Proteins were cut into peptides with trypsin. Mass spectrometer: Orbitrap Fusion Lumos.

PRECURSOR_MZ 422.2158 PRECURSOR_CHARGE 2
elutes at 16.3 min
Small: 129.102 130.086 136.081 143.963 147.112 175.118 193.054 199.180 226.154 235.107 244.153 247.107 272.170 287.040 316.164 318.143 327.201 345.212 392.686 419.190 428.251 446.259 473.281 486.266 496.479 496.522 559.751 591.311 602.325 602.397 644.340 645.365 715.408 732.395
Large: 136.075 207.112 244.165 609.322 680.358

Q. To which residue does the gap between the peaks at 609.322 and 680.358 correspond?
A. Measured gap 71.036 versus residue mass 71.037: a match to alanine (A).

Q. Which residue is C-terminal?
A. The residue is lysine (K).

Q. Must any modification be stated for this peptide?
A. No modification to report.

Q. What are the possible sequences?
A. YAYTTPK - 99%

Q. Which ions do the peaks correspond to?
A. y1 = 147.112 | y2 = 244.165 | y3 = 345.212 | y4 = 446.259 | y5 = 609.322 | y6 = 680.358 | b2 = 235.107 | y1-H2O = 129.102 | y1-NH3 = 130.086 | y2-H2O = 226.154 | y3-H2O = 327.201 | y4-H2O = 428.251 | y5-H2O = 591.311 | a2 = 207.112 | immonium Y = 136.075

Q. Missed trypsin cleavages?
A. No, none.